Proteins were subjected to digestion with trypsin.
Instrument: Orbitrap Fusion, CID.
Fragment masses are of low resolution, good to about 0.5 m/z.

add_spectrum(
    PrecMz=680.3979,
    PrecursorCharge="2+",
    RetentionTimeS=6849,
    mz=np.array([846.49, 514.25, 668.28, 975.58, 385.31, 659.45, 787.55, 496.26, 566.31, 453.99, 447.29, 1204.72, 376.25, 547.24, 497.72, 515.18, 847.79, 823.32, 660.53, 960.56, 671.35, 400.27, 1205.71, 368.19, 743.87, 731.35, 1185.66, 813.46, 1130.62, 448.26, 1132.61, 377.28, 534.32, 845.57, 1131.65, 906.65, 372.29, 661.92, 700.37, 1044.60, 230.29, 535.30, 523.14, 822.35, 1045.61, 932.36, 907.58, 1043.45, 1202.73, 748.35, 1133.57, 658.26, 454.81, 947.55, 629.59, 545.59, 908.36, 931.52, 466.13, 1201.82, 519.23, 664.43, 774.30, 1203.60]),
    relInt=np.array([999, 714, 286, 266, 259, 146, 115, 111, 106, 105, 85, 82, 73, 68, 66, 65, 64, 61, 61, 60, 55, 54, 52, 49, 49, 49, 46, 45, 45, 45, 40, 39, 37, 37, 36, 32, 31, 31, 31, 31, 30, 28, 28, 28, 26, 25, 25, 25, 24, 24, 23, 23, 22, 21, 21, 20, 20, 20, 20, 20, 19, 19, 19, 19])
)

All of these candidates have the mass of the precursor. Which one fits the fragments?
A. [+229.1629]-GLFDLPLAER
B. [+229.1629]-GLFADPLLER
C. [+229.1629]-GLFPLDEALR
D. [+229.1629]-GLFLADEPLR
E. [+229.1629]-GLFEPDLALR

D, that is, [+229.1629]-GLFLADEPLR. The number of matched b and y ions is 6 for A, 5 for B, 5 for C, 13 for D and 5 for E.

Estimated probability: 0.99
Explained peaks:
368.19,y3-17
372.29,a2
385.31,y3
400.27,b2
496.26,y4-18
514.25,y4
515.18,y4 iso1
547.24,b3
700.37,y6
731.35,b5
813.46,y7
846.49,b6
947.55,a7
960.56,y8
975.58,b7
1044.60,a8
1185.66,b9